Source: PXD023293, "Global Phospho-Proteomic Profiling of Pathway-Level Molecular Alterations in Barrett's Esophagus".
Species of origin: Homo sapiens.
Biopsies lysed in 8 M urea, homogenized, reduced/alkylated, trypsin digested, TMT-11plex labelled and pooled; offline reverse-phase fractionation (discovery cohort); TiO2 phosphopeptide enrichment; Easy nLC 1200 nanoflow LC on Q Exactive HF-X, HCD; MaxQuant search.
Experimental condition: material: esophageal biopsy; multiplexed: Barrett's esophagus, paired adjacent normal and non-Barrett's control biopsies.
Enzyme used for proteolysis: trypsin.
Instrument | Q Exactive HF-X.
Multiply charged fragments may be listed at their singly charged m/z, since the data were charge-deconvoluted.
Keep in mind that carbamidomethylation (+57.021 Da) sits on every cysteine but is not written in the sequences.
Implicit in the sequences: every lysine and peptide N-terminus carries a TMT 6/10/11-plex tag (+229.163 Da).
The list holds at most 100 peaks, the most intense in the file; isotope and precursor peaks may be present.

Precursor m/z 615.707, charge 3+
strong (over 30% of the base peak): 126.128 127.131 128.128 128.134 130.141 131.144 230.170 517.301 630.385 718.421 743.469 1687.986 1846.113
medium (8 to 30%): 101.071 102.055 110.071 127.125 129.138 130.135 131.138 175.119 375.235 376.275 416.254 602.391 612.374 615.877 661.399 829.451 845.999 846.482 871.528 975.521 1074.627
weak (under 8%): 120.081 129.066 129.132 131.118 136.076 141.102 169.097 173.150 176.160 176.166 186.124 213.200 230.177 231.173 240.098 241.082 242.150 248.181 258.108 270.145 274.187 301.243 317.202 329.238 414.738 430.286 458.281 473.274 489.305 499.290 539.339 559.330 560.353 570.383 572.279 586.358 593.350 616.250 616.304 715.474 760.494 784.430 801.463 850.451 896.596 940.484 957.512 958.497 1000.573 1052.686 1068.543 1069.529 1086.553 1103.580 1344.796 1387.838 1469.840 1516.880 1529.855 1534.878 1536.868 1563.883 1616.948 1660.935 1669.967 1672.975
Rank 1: VETFSGVYKK
Assignment confidence: 90%
Lower-ranked matches: none
Modifications: only the fixed ones; Theoretical neutral mass: 1844.1016 Da; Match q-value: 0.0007; Measured neutral mass: 1844.099 Da
Identified fragments: 131.144 -> tag reporter; 128.128 -> tag reporter; 126.128 -> tag reporter; 130.141 -> tag reporter; 230.170 -> whole tag; 128.134 -> tag reporter; 127.131 -> tag reporter; 130.135 -> tag reporter; 127.125 -> tag reporter; 131.138 -> tag reporter; 129.138 -> tag reporter; 376.275 -> y1+; 102.055 -> immonium E; 1516.880 -> y9+; 329.238 -> b1+; 301.243 -> a1+; 458.281 -> b2+; 1387.838 -> y8+; 129.132 -> tag reporter; 120.081 -> immonium F; 896.596 -> y3+; 231.173 -> whole tag iso1; 1052.686 -> y5+; 136.076 -> immonium Y; 430.286 -> a2+; 850.451 -> b6+; 559.330 -> b3+; 1469.840 -> b9+